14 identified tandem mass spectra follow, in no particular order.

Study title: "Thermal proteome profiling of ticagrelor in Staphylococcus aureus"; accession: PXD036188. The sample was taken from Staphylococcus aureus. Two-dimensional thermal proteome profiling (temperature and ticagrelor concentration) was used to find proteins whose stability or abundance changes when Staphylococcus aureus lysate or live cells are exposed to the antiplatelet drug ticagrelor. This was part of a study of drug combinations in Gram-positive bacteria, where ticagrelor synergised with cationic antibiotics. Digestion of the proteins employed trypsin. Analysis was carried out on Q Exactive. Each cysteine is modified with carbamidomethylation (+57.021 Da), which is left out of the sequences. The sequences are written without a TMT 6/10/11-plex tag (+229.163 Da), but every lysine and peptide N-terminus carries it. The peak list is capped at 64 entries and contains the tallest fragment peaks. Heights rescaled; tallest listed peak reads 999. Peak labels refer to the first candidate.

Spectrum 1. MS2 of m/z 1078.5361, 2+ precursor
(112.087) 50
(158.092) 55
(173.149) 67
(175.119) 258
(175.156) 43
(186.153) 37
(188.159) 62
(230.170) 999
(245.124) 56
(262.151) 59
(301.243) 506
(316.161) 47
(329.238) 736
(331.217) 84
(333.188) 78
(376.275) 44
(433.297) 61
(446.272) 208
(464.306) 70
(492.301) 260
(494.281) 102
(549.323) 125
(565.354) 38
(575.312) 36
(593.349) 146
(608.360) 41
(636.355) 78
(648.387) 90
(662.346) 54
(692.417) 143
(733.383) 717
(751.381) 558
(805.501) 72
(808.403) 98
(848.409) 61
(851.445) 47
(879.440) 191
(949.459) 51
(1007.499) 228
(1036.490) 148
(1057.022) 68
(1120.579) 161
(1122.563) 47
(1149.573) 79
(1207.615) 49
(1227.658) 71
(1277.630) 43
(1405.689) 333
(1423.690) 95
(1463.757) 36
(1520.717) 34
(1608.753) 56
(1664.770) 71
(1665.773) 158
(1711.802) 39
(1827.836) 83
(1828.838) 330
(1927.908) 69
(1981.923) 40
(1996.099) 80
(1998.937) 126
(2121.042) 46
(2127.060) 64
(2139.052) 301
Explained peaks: y1 at 175.119; y2 at 262.151; y3 at 333.188; y4 at 446.272; y5 at 575.312; y6 at 662.346; y7 at 733.383; y8 at 848.409; y9 at 949.459; y10 at 1036.490; y11 at 1149.573; y12 at 1277.630; y14 at 1405.689; y15 at 1520.717; y17 at 1664.770; y18 at 1827.836; b1 at 329.238; b2 at 492.301; b3 at 549.323; b4 at 636.355; b5 at 751.381; b6 at 808.403; b7 at 879.440; b8 at 1007.499; b9 at 1120.579; b10 at 1207.615; b12 at 1423.690; y1-NH3 at 158.092; y2-NH3 at 245.124; y3-NH3 at 316.161; a1 at 301.243; a2 at 464.306; a4 at 608.360; a7 at 851.445; immonium R-NH3 at 112.087; intact tag at 230.170
Sequences that fit:
- VYGSDGAQLSTDASELASR (99%)
Intensity explained: 73% | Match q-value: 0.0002 | Protein: Phosphoglucomutase (pgcA, Q99RE2)

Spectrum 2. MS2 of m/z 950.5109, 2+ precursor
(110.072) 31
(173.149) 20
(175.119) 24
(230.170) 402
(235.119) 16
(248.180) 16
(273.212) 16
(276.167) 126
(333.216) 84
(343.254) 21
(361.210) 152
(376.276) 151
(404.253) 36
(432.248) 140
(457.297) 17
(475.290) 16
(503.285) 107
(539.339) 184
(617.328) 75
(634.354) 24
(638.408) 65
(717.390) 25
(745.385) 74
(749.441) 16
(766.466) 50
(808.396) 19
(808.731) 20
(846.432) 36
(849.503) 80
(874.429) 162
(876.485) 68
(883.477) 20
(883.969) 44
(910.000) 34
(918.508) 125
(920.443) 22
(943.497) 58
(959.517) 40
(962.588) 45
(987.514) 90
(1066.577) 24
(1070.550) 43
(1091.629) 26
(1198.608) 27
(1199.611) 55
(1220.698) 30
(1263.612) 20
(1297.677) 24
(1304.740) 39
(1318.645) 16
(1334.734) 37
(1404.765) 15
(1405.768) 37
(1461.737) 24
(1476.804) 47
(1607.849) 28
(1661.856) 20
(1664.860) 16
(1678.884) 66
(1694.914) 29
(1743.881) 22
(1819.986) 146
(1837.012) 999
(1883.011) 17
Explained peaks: y1 at 376.276; y2 at 539.339; y3 at 638.408; y4 at 766.466; b1 at 361.210; b2 at 432.248; b3 at 503.285; b4 at 617.328; b5 at 745.385; b6 at 874.429; b7 at 987.514; y4-NH3 at 749.441; y5-CH4SO at 849.503; y6-CH4SO at 962.588; y7-CH4SO at 1091.629; y10-CH4SO at 1404.765; b8-CH4SO at 1070.550; b9-CH4SO at 1198.608; b10-CH4SO at 1297.677; a1 at 333.216; a2 at 404.253; a3 at 475.290; a5 at 717.390; a6 at 846.432; a7 at 959.517; precursor-CH4SO^2 at 918.508; intact tag at 230.170
Sequences that fit:
- MAANQELM(+15.99)QVYK (99%)
Intensity explained: 50% | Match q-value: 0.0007 | Protein: Membrane protein insertase YidC (yidC, P65628)

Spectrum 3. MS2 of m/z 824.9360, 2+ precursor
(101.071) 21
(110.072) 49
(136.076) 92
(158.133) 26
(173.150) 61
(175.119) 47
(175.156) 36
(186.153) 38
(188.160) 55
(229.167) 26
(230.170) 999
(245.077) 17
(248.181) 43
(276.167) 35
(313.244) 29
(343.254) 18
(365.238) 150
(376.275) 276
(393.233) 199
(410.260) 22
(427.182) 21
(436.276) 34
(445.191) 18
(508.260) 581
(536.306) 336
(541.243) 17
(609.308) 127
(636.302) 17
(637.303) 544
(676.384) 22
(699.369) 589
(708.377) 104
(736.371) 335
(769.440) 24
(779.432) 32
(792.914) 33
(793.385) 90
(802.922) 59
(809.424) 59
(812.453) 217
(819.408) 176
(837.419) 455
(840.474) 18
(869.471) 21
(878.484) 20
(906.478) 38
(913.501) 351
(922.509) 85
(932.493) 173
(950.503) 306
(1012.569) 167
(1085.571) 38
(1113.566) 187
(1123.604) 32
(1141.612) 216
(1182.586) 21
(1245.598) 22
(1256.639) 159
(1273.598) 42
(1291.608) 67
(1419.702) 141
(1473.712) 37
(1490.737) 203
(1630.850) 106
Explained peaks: y1 at 376.275; y2 at 536.306; y3 at 699.369; y4 at 812.453; y5 at 913.501; y6 at 1012.569; y7 at 1141.612; y8 at 1256.639; b1 at 393.233; b2 at 508.260; b3 at 637.303; b4 at 736.371; b5 at 837.419; b6 at 950.503; b7 at 1113.566; b8 at 1273.598; y7-H2O at 1123.604; b5-H2O at 819.408; b6-H2O at 932.493; a1 at 365.238; a3 at 609.308; a4 at 708.377; a5 at 809.424; a6 at 922.509; a7 at 1085.571; a8 at 1245.598; internal DE at 245.077; internal DEVT at 445.191; immonium Y at 136.076; intact tag at 230.170
Sequences that fit:
- YDEVTIYCK (99%)
Intensity explained: 82% | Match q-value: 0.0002

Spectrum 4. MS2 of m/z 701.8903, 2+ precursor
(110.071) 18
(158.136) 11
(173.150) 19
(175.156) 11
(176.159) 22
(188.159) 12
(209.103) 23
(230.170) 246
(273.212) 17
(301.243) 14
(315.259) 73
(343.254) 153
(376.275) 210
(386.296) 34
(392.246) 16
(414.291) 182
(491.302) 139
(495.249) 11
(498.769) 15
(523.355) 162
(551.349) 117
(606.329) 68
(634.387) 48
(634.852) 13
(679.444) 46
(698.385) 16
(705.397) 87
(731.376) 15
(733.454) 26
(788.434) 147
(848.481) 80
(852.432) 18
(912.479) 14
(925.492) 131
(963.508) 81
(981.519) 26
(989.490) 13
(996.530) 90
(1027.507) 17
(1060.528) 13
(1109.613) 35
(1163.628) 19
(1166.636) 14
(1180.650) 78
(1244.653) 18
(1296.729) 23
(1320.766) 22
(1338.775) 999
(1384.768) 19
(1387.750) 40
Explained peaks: y1 at 376.275; y2 at 491.302; y3 at 606.329; y4 at 705.397; y5 at 852.432; y6 at 989.490; y6^2 at 495.249; y7 at 1060.528; b1 at 343.254; b2 at 414.291; b3 at 551.349; b4 at 698.385; b6 at 912.479; b7 at 1027.507; y5-CH4SO at 788.434; y6-CH4SO at 925.492; y7-CH4SO at 996.530; b4-CH4SO at 634.387; b5-CH4SO at 733.454; b6-CH4SO at 848.481; b7-CH4SO at 963.508; a1 at 315.259; a2 at 386.296; a3 at 523.355; immonium H at 110.071; intact tag at 230.170
Sequences that fit:
- LAHM(+15.99)VDDK (99%)
Intensity explained: 59% | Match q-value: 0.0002 | Protein: DNA-directed RNA polymerase subunit beta (rpoB, Q932F8)

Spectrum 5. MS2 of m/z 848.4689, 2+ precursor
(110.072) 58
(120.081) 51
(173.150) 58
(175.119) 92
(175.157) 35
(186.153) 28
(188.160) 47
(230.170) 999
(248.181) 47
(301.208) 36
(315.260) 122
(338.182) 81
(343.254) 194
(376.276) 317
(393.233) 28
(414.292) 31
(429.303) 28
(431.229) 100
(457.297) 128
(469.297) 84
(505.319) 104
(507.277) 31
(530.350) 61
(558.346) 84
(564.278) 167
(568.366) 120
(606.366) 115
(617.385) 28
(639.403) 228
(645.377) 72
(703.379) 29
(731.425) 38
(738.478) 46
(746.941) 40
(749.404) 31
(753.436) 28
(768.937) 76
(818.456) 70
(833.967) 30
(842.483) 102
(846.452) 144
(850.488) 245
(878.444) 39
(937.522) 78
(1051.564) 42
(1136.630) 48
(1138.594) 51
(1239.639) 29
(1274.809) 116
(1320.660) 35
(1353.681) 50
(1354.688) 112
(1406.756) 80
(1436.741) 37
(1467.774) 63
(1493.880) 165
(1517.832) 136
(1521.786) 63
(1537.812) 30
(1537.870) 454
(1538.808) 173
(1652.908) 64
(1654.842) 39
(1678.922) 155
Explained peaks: y1 at 376.276; y2 at 505.319; y3 at 606.366; y4 at 753.436; y5 at 850.488; y6 at 937.522; y7 at 1051.564; y8 at 1138.594; y9 at 1239.639; y10 at 1353.681; b1 at 343.254; b2 at 457.297; b3 at 558.346; b4 at 645.377; b6 at 846.452; b10 at 1320.660; a1 at 315.260; a2 at 429.303; a3 at 530.350; a4 at 617.385; a6 at 818.456; immonium F at 120.081; intact tag at 230.170
Sequences that fit:
- LNTSNSPFTEK (99%)
Intensity explained: 47% | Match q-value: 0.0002

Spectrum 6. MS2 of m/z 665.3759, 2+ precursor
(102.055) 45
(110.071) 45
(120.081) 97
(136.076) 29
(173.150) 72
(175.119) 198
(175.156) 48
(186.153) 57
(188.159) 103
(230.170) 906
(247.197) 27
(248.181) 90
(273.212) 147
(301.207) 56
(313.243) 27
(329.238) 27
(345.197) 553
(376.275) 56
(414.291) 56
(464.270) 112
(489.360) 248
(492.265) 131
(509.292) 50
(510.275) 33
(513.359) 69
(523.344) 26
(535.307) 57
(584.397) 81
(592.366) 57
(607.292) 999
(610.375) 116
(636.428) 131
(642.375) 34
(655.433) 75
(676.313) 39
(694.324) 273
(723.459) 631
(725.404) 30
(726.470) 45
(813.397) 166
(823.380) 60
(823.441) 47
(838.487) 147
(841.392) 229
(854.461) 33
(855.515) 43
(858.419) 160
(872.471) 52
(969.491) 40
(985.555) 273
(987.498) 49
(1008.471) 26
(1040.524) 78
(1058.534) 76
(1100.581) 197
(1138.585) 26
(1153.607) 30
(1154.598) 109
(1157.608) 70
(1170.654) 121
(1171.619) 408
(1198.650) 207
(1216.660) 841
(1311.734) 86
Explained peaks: y2 at 489.360; y3 at 636.428; y4 at 723.459; y5 at 838.487; y6 at 985.555; b1 at 345.197; b2 at 492.265; b3 at 607.292; b4 at 694.324; b5 at 841.392; b6 at 1198.650; b4-H2O at 676.313; b5-H2O at 823.380; a2 at 464.270; a5 at 813.397; a6 at 1170.654; internal SFK at 592.366; immonium F at 120.081; intact tag at 230.170
Sequences that fit:
- DFDSFKI (99%)
Intensity explained: 57% | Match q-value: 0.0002 | Protein: Ribonuclease Z (rnz, A0A6A8FCF2)

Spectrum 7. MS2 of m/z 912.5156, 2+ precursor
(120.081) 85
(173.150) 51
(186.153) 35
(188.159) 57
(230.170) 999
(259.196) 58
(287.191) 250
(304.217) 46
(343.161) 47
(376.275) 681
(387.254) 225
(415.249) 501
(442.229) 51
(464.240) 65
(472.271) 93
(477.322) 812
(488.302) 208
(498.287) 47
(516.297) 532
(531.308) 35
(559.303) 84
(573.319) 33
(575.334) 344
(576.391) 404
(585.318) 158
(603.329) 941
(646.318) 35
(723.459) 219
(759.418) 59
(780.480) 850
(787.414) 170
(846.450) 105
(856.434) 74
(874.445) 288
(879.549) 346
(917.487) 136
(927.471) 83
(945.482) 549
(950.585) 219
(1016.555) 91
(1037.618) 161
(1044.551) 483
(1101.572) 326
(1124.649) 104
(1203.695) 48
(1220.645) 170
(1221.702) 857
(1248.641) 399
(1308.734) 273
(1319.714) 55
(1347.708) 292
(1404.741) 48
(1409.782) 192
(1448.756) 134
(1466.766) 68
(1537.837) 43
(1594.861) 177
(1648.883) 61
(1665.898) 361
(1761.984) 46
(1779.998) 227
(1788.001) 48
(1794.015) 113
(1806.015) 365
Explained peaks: y1 at 376.275; y2 at 477.322; y3 at 576.391; y4 at 723.459; y5 at 780.480; y6 at 879.549; y7 at 950.585; y8 at 1037.618; y9 at 1124.649; y10 at 1221.702; y11 at 1308.734; y12 at 1409.782; y13 at 1537.837; b1 at 287.191; b2 at 415.249; b3 at 516.297; b4 at 603.329; b6 at 787.414; b7 at 874.445; b8 at 945.482; b9 at 1044.551; b10 at 1101.572; b11 at 1248.641; b12 at 1347.708; b13 at 1448.756; y10-H2O at 1203.695; b3-H2O at 498.287; b4-H2O at 585.318; b7-H2O at 856.434; b8-H2O at 927.471; a1 at 259.196; a2 at 387.254; a3 at 488.302; a4 at 575.334; a6 at 759.418; a7 at 846.450; a8 at 917.487; a9 at 1016.555; a11 at 1220.645; a12 at 1319.714; internal PSSA at 343.161; internal PSSAV at 442.229; immonium F at 120.081; intact tag at 230.170
Sequences that fit:
- GQTSPSSAVGFVTK (99%)
Intensity explained: 86% | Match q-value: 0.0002

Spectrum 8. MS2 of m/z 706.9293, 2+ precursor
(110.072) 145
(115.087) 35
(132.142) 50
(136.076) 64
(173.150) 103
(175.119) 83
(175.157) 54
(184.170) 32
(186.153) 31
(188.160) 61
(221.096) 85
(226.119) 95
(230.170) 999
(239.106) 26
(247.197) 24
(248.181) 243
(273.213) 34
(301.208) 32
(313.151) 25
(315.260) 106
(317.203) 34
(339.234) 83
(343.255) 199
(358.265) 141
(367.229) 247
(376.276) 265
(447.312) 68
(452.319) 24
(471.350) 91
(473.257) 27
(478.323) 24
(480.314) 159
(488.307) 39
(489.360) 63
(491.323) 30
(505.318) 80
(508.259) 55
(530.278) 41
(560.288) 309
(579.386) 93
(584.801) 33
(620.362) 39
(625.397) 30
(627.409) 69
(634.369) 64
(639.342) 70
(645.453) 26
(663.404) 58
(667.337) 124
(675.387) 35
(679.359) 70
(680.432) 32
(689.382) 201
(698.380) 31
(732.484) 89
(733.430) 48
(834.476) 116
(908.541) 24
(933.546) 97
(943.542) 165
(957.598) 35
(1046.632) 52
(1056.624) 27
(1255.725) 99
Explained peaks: y1 at 376.276; y2 at 505.318; y4 at 733.430; y5 at 834.476; y6 at 933.546; y7 at 1046.632; b1 at 367.229; b2 at 480.314; b3 at 579.386; b4 at 680.432; b6 at 908.541; y1-H2O at 358.265; a1 at 339.234; a2 at 452.319; immonium H at 110.072; intact tag at 230.170
Sequences that fit:
- HLVTVEEK (99%)
Intensity explained: 43% | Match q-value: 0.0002 | Protein: Large ribosomal subunit protein uL30 (rpmD, P0A0F9)

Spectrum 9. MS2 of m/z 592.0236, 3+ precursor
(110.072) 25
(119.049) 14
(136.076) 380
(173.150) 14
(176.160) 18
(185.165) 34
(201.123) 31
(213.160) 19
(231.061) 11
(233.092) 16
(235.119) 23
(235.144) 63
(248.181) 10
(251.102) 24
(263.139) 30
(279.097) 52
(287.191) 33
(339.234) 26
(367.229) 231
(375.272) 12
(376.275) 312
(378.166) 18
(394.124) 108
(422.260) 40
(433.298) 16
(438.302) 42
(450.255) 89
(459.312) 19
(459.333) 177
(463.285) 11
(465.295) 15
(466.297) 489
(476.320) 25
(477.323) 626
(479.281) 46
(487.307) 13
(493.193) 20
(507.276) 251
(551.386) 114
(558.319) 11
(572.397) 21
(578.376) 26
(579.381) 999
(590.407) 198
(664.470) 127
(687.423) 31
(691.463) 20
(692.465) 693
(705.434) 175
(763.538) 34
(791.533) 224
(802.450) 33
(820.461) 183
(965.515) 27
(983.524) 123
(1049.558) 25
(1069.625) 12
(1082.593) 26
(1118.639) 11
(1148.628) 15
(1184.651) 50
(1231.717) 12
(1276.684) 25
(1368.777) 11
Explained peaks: y1 at 376.275; y2 at 477.323; y3 at 590.407; y4 at 705.434; y5 at 820.461; y6 at 983.524; y7 at 1082.593; b1 at 367.229; b2 at 466.297; b3 at 579.381; b4 at 692.465; b5 at 791.533; b7 at 1069.625; b8 at 1184.651; y2-H2O at 459.312; y3-H2O at 572.397; y3-NH3^2 at 287.191; y4-H2O at 687.423; y5-H2O at 802.450; y6-H2O at 965.515; a1 at 339.234; a2 at 438.302; a3 at 551.386; a4 at 664.470; a5 at 763.538; internal VL-CO at 185.165; internal VL at 213.160; internal DD at 231.061; internal VY-CO at 235.144; internal YD-CO at 251.102; internal VY at 263.139; internal YD at 279.097; internal VYD at 378.166; internal YDD at 394.124; internal VYDD at 493.193; immonium H at 110.072; immonium Y at 136.076
Sequences that fit:
- HVLIVYDDLTK (99%)
Intensity explained: 85% | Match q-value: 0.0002 | Protein: ATP synthase subunit alpha (atpA, P63675)

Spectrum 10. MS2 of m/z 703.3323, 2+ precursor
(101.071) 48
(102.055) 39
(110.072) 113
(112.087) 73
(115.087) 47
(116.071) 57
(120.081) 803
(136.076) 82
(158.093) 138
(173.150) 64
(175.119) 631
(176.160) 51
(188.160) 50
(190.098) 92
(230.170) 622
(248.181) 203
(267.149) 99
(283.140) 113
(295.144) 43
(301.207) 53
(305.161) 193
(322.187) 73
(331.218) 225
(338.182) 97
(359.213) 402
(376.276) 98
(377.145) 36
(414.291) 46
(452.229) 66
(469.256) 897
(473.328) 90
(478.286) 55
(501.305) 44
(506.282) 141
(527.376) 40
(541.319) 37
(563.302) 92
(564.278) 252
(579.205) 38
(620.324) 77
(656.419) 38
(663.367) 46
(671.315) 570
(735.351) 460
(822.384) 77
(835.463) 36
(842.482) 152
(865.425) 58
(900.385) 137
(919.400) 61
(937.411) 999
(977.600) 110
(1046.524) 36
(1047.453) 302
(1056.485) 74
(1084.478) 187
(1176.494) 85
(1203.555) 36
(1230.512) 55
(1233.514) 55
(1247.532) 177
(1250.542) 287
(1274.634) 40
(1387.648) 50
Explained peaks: y1 at 175.119; y2 at 322.187; y3 at 469.256; y5 at 671.315; y8 at 900.385; y9 at 1047.453; b1 at 359.213; b2 at 506.282; b3 at 563.302; b4 at 620.324; b5 at 735.351; b6 at 822.384; b7 at 937.411; b8 at 1084.478; y1-NH3 at 158.093; y2-NH3 at 305.161; y3-NH3 at 452.229; b7-H2O at 919.400; a1 at 331.218; a2 at 478.286; a8 at 1056.485; internal FF-CO at 267.149; internal FF at 295.144; internal FGGD at 377.145; immonium E at 102.055; immonium R-NH3 at 112.087; immonium F at 120.081; intact tag at 230.170
Sequences that fit:
- EFGGDSDFFR (99%)
Intensity explained: 72% | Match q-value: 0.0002

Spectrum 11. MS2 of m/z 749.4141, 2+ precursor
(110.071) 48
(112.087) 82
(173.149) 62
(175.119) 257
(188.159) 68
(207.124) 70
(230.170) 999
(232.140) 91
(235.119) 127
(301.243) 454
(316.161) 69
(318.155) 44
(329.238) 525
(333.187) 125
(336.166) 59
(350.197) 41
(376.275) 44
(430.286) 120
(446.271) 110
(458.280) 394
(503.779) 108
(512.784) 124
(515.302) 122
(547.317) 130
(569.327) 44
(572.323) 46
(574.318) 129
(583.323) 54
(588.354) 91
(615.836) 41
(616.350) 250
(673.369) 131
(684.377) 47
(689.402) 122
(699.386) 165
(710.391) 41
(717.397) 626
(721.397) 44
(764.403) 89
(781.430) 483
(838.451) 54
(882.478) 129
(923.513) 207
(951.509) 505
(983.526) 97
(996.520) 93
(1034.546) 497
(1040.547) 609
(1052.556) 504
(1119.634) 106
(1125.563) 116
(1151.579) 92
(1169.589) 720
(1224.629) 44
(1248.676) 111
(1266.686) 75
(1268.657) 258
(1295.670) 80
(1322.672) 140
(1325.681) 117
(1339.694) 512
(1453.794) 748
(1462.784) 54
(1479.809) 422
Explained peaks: y1 at 175.119; y2 at 232.140; y3 at 333.187; y4 at 446.271; y5 at 547.317; y6 at 684.377; y7 at 781.430; y8 at 882.478; y9 at 983.526; y10 at 1040.547; y11 at 1169.589; b1 at 329.238; b2 at 458.280; b3 at 515.302; b4 at 616.350; b5 at 717.397; b7 at 951.509; b8 at 1052.556; b9^2 at 583.323; b10 at 1266.686; y3-NH3 at 316.161; y7-NH3 at 764.403; y11-H2O at 1151.579; b5-H2O at 699.386; b8-H2O at 1034.546; b9-H2O^2 at 574.318; b10-H2O at 1248.676; a1 at 301.243; a2 at 430.286; a4 at 588.354; a5 at 689.402; a7 at 923.513; internal PH-CO at 207.124; internal PH at 235.119; internal TPH-H2O at 318.155; internal TPH at 336.166; immonium H at 110.071; immonium R-NH3 at 112.087; intact tag at 230.170
Sequences that fit:
- VEGTTPHTITGR (99%)
Intensity explained: 73% | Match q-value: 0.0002 | Protein: Small ribosomal subunit protein uS5 (rpsE, P66578)

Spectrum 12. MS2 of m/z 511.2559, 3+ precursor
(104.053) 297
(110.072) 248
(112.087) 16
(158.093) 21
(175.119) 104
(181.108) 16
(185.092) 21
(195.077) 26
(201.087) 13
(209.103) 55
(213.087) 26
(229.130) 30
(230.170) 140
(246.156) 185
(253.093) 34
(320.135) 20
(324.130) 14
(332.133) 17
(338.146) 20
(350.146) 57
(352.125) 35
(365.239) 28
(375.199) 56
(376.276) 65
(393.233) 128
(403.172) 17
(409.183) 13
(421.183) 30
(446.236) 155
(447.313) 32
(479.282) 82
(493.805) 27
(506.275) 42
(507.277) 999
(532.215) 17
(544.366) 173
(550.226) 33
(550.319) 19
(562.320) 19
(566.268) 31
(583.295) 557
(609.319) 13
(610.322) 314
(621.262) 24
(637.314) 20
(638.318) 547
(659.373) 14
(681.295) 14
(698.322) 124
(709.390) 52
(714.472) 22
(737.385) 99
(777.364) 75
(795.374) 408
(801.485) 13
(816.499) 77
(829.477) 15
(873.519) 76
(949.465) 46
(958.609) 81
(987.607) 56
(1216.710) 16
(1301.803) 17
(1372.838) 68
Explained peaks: y1 at 175.119; y2 at 246.156; y3 at 375.199; y4 at 446.236; y5 at 583.295; y6 at 698.322; y7 at 795.374; b1 at 393.233; b2 at 507.277; b3 at 638.318; b4 at 737.385; b6 at 949.465; y1-NH3 at 158.093; y2-NH3 at 229.130; y5-NH3 at 566.268; y6-NH3 at 681.295; y7-H2O at 777.364; a1 at 365.239; a2 at 479.282; a3 at 610.322; a4 at 709.390; internal HA-CO at 181.108; internal PD-CO at 185.092; internal AE at 201.087; internal HA at 209.103; internal PD at 213.087; internal DH at 253.093; internal HAE-H2O at 320.135; internal DHA at 324.130; internal HAE at 338.146; internal PDH at 350.146; internal HAEA at 409.183; internal PDHA at 421.183; internal PDHAE at 550.226; internal PDHAEA at 621.262; immonium M at 104.053; immonium H at 110.072; immonium R-NH3 at 112.087; intact tag at 230.170
Sequences that fit:
- YNMVPDHAEAR (99%)
Intensity explained: 84% | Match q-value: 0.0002 | Protein: Putative dipeptidase SAV1751 (SAV1751, Q7A2R1)

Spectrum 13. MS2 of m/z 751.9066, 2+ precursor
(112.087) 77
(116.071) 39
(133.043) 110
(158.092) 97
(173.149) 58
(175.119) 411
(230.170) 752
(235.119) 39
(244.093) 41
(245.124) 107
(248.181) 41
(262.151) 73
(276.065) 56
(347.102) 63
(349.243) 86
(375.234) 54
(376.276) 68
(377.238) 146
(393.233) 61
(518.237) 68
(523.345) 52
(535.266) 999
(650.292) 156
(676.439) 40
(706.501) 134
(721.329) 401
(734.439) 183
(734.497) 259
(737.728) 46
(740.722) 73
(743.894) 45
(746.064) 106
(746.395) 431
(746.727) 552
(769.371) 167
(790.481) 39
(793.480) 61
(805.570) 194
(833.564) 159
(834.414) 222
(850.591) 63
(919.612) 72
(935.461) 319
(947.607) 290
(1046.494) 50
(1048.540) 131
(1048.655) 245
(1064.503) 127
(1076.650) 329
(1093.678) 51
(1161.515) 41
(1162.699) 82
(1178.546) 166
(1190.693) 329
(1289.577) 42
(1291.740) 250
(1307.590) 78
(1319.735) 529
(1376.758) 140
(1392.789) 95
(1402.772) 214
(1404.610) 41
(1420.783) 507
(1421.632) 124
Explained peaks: y1 at 376.276; y2 at 523.345; y4 at 734.439; b1 at 393.233; b4 at 769.371; intact tag at 230.170
Sequences that fit:
- YFNDPNFK (90%)
Intensity explained: 12% | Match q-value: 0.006

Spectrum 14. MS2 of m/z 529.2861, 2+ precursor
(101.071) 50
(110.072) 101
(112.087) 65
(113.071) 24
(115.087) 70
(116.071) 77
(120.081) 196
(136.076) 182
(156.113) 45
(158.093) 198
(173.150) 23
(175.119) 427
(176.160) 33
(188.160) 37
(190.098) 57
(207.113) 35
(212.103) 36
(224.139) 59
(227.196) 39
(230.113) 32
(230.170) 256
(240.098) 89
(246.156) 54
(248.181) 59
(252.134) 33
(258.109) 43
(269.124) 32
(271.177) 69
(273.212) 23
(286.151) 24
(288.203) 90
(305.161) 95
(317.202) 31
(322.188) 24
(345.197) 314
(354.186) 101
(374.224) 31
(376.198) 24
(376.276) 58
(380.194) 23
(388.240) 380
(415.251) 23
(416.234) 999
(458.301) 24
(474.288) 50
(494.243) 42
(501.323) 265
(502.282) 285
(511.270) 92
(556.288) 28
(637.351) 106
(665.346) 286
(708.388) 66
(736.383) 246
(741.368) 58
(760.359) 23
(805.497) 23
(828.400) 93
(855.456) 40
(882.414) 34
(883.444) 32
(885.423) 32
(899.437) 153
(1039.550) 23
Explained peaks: y1 at 175.119; y2 at 322.188; y4 at 556.288; y6 at 741.368; b1 at 317.202; b2 at 374.224; b3 at 502.282; b4 at 665.346; b5 at 736.383; b6 at 883.444; y1-NH3 at 158.093; y2-NH3 at 305.161; y3-NH3 at 376.198; a3 at 474.288; a4 at 637.351; a5 at 708.388; a6 at 855.456; immonium Q at 101.071; immonium R-NH3 at 112.087; immonium F at 120.081; immonium Y at 136.076; intact tag at 230.170
Sequences that fit:
- SGQYAFR (99%)
Intensity explained: 42% | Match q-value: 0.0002 | Protein: Large ribosomal subunit protein bL20 (rplT, P66107)